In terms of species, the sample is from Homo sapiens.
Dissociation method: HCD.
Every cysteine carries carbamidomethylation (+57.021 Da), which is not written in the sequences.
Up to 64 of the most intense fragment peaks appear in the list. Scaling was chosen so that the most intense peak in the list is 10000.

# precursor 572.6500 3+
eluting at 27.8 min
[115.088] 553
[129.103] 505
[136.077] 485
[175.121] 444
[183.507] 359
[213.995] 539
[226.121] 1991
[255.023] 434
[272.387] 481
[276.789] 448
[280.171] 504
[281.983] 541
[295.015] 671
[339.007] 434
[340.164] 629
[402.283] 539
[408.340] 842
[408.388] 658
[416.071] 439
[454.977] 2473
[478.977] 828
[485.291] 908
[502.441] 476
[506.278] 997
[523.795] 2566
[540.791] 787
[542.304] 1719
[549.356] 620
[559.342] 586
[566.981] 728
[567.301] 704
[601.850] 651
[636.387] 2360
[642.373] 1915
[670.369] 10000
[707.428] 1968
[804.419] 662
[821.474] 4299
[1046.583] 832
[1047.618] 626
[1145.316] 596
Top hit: RQVTGQPQNASFVKR
Estimated confidence: probable
Mods: none; Calculated monoisotopic mass: 1714.9227 Da; Precursor error: +3.2 ppm; Share of listed intensity explained: 66%; Cleavages seen: 9 of 14; Protein: Torsin-1A-interacting protein 1 (TOR1AIP1, Q5JTV8); Protein positions: 321-335; Residues the ladder does not order: R1-T4, P7-Q8, V13-K14
Fragment assignments: b6 at 670.369, y7 at 821.474, y9^2 at 523.795, y5 at 636.387, int(QP) at 226.121, y6 at 707.428, a6 at 642.373, b5 at 542.304, b4 at 485.291, y9 at 1046.583, b10^2 at 540.791, precursor-NH3^3 at 566.981, int(PQN) at 340.164, y4 at 549.356, y3 at 402.283, y1 at 175.121